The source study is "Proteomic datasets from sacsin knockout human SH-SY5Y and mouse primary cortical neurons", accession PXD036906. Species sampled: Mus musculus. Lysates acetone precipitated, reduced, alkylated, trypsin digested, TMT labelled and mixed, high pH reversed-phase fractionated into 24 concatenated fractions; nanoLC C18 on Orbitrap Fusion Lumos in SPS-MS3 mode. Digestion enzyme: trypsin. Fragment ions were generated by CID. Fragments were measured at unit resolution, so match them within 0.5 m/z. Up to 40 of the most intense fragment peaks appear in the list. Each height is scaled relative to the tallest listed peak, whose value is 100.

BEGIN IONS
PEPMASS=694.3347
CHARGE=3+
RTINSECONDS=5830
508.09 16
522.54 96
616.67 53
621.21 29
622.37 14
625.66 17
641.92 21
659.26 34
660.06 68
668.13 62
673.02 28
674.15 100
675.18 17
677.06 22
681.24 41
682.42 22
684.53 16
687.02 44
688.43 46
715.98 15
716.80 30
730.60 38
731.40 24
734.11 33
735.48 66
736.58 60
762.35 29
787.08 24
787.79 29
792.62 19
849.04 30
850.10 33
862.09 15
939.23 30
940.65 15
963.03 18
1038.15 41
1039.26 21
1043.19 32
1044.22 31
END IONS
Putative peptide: [+229.1629]-SC[+57.0215]GSSC[+57.0215]AVH[+57.0215]DLIFWR (90%)
Modified residues: a TMT 6/10/11-plex tag on the N-terminus, carbamidomethylation on C2, carbamidomethylation on C6 and carbamidomethylation on H9 | Monoisotopic mass: 2079.9822 Da | Intensity explained: 48% | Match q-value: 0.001 | Protein's organism: Mus musculus | Precursor neutral mass: 2079.982 Da
Assignments: {"508.09": "y3", "734.11": "y5", "849.04": "y6", "1043.19": "y7", "522.54": "y7 2+", "687.02": "y10 2+", "939.23": "b7", "1038.15": "b8", "616.67": "b9 2+", "674.15": "b10 2+", "787.08": "b12 2+", "850.10": "b6-H2O", "621.21": "y4 or b4", "730.60": "y11 2+ or b11 2+", "688.43": "prec-H2O 3+", "1039.26": "b8 iso1"}